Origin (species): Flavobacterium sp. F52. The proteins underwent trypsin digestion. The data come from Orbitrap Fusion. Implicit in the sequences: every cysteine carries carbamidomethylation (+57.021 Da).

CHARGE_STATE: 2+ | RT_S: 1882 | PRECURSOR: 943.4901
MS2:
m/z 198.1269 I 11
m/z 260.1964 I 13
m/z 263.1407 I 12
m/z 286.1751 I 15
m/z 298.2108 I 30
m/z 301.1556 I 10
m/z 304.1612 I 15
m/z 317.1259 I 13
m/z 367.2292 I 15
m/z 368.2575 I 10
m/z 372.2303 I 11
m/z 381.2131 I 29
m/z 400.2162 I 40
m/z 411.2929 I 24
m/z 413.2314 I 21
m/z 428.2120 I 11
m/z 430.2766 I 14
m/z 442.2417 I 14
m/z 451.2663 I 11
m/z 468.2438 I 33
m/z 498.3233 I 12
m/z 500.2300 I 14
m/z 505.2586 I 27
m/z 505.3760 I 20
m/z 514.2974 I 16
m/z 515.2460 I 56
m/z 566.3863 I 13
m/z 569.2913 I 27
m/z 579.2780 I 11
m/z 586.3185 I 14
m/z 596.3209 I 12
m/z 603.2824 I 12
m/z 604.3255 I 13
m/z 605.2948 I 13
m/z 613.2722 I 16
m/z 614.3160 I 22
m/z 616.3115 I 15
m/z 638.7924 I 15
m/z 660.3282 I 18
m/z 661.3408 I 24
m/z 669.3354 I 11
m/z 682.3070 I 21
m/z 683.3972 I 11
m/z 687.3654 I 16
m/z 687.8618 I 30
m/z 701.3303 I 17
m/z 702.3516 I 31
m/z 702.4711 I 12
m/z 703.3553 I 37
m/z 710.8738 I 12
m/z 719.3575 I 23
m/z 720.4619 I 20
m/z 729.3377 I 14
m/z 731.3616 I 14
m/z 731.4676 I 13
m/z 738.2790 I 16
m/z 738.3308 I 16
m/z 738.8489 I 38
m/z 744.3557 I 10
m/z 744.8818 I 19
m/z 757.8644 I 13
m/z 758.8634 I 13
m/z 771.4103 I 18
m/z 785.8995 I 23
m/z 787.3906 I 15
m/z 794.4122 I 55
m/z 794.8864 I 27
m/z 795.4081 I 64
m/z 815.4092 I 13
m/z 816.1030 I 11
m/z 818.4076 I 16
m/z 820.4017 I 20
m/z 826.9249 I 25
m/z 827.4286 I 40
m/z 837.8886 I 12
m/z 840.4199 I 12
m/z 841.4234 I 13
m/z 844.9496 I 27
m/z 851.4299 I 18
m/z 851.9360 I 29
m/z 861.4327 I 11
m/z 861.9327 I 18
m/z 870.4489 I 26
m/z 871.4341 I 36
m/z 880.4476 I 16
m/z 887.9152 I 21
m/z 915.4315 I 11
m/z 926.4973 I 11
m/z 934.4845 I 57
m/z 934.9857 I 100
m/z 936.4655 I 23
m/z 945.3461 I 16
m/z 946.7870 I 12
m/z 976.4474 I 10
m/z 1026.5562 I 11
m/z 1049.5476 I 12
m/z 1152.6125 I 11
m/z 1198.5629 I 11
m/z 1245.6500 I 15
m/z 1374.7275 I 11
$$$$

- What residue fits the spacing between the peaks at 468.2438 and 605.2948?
  Subtraction gives 137.0510, which matches the residue mass of histidine (H) (137.0589).

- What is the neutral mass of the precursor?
  The neutral mass is 1884.966 Da, from (m/z − 1.00728) × 2.

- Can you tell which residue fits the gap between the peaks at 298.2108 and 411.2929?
  The two peaks differ by 113.0821; this matches leucine or isoleucine (L/I), residue mass 113.0841.

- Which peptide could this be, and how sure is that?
    ALLLLSHYDSAPHSFSK (99%)

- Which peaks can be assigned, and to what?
  y3 +FSK 381.2131, y4 +S 468.2438, y5 +H 605.2948, y6 +P 702.3516, y14^2+ 794.8864, y15^2+ +L 851.4299, b3 +ALL 298.2108, b4 +L 411.2929, b9 1026.5562, b15^2+ 826.9249, b16^2+ +S 870.4489, y13-18^2+ 729.3377, b16-18^2+ 861.4327, precursor-18^2+ 934.4845, precursor-17^2+ 934.9857, int(LLSH) 451.2663, b15^2+ iso1 827.4286, y15^2+ iso1 851.9360, b16-18^2+ iso1 861.9327
Probable co-eluting peptide: SNVVDVNINLTDVKDDK [z=2] - b4 400.2162, y4 505.2586, b5 515.2460, y5 604.3255, y6 719.3575, y7 820.4017